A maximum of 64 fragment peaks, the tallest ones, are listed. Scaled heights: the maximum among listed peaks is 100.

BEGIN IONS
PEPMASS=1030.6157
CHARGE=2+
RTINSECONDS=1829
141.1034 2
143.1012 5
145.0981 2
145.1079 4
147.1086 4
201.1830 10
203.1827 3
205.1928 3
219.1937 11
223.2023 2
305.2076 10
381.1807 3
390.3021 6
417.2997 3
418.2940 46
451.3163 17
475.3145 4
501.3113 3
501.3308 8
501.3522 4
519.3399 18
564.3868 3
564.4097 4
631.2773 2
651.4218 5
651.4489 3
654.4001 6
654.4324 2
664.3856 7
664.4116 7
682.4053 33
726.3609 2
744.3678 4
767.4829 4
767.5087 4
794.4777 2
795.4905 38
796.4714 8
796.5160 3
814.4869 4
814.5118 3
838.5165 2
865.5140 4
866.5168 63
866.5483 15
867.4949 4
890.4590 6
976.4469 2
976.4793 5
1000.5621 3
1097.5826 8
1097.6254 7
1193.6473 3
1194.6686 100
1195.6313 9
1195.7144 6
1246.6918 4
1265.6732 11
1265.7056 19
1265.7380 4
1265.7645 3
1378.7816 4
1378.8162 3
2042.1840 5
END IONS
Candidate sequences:
1. [iTRAQ8plex]-ITYIAPPGEYSLK[iTRAQ8plex] (very strong)
Modifications: an iTRAQ 8-plex tag on the N-terminus and an iTRAQ 8-plex tag on K13
Precursor error: +17.1 ppm
Share of listed intensity explained: 66%
Backbone bonds with an ion: 11 of 12
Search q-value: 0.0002
Protein match: V-type proton ATPase catalytic subunit A (Ahy_A04g021649, A0A445DLJ6)
Residues: 262-274
Protein's organism: Arachis hypogaea
Annotation: y1 at 451.3163; y2 at 564.4097; y3 at 651.4218; y4 at 814.4869; y6 at 1000.5621; y7 at 1097.6254; y8 at 1194.6686; y9 at 1265.7056; y10 at 1378.7816; b1 at 418.2940; b2 at 519.3399; b3 at 682.4053; b4 at 795.4905; b5 at 866.5168; b9 at 1246.6918; y4-H2O at 796.4714; b2-H2O at 501.3308; b3-H2O at 664.3856; a1 at 390.3021; a3 at 654.4001

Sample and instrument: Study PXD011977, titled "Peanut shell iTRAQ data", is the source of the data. The sample is from Arachis hypogaea. The sample: run type: fraction series; material: shell; extract: high-pH reversed-phase peptide fraction; itraq channels: mixed treatment conditions. The peptides come from proteins digested with trypsin. The instrument was TripleTOF 5600.